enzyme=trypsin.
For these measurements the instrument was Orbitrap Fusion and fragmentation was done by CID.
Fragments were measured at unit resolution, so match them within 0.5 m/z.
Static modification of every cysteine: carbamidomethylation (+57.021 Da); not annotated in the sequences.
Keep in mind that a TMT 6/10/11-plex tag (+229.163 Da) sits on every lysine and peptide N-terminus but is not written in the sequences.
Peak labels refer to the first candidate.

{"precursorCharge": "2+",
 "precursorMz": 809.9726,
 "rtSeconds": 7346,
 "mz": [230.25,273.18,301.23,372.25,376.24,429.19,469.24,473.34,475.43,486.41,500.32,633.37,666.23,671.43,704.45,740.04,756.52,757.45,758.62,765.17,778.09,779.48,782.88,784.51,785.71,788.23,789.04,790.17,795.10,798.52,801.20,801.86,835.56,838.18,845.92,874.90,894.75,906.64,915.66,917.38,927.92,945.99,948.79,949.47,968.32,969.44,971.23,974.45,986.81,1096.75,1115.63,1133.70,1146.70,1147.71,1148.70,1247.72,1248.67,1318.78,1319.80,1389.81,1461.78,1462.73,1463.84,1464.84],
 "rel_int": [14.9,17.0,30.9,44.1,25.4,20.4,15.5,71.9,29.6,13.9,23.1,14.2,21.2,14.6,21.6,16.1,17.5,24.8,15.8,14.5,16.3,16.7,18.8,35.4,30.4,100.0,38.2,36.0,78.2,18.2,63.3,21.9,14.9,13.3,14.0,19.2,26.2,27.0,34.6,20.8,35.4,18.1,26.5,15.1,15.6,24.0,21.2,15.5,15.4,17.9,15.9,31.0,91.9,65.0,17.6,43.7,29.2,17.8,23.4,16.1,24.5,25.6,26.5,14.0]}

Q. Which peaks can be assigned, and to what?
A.
486.41  y4+
633.37  y5+ +F
835.56  y7+ +TT
1146.70  y10+ +PTL
1247.72  y11+ +T
1318.78  y12+ +A
301.23  b1+ +A
372.25  b2+ +A
473.34  b3+ +T
671.43  b5+ +PT
784.51  b6+ +L
1133.70  b9+ +TTF
469.24  y4-NH3+
1115.63  b9-H2O+
273.18  a1+
756.52  a6+
801.20  parent-H2O++
1147.71  y10+ isotope
1248.67  y11+ isotope

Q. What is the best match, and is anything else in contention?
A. AATPTLTTFPTIR
P(correct): 99%

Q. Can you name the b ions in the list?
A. b1, b2, b3, b5, b6 and b9.

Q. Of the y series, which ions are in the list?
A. y4, y5, y7, y10, y11 and y12.

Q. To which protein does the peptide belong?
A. Coiled-coil domain-containing protein 71L (CCDC71L, Q8N9Z2), residues 183 to 195.